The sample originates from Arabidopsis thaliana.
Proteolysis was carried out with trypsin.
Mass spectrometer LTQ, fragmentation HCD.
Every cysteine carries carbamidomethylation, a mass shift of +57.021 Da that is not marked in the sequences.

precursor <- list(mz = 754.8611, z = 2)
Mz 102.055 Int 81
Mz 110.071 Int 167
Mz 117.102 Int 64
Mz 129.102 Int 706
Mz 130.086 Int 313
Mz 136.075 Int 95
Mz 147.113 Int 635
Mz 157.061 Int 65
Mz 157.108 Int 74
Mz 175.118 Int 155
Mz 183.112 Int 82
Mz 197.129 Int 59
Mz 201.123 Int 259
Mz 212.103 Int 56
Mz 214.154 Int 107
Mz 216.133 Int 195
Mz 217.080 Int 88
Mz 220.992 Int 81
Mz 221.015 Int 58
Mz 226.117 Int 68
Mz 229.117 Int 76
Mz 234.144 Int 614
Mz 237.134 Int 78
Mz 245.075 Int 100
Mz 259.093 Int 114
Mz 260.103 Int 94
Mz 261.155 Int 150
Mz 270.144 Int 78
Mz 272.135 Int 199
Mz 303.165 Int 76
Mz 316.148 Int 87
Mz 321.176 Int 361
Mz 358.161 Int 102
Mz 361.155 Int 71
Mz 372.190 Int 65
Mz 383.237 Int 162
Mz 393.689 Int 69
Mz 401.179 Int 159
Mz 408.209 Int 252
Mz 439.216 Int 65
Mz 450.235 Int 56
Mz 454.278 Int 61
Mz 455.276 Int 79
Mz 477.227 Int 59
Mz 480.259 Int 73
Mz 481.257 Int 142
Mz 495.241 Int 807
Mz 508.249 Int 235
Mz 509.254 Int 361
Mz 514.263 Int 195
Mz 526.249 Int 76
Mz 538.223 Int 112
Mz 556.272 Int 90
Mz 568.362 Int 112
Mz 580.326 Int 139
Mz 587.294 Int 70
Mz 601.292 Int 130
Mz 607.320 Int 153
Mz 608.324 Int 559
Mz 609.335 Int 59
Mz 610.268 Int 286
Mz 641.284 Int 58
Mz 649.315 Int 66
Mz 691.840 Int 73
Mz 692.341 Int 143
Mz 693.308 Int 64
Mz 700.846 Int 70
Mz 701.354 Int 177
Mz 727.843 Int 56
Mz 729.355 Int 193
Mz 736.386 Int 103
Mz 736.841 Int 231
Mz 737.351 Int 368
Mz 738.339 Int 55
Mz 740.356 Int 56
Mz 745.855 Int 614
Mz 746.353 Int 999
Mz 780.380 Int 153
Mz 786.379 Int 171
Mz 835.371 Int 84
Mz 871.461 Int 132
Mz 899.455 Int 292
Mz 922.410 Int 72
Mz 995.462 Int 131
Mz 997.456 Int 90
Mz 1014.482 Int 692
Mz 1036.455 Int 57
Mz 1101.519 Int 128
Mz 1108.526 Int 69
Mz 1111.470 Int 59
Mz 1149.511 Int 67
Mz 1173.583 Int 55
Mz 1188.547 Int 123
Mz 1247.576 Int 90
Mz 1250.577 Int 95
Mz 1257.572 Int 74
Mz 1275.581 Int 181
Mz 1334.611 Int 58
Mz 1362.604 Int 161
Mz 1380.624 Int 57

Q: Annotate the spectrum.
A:
147.113,y(1)
234.144,y(2)
321.176,y(3)
408.209,y(4)
495.241,y(5)
610.268,y(6)
780.380,y(8)
995.462,y(10)
272.135,b(2)
401.179,b(3)
514.263,b(4)
601.292,b(5)
729.355,b(6)
786.379,b(7)
393.689,b(7)(2+)
899.455,b(8)
450.235,b(8)(2+)
1014.482,b(9)
1101.519,b(10)
1188.547,b(11)
1275.581,b(12)
1362.604,b(13)
129.102,y(1)-18
130.086,y(1)-17
216.133,y(2)-18
303.165,y(3)-18
477.227,y(5)-18
1334.611,y(13)-18
997.456,b(9)-17
1257.572,b(12)-18
701.354,a(6)
871.461,a(8)
745.855,precursor-18(2+)
746.353,precursor-17(2+)
183.112,internal-IS-18
201.123,internal-IS
217.080,internal-DE-28
229.117,internal-ID
245.075,internal-DE
316.148,internal-IDS
358.161,internal-DEI
102.055,imm(E)

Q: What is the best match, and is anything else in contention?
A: RDEISQGIDSSSSK
Assignment confidence: 0.99
Runners-up: -

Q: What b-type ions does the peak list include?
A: b2, b3, b4, b5, b6, b7, b8, b9, b10, b11, b12 and b13.

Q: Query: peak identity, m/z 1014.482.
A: At m/z 1014.482: b(9), corresponding to the first 9 residues (RDEISQGID), charge 1+.

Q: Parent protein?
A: Alkane hydroxylase MAH1-like (C24_LOCUS20706, A0A5S9Y299), residues 260 to 273 (other genes whose proteins hold it: 3).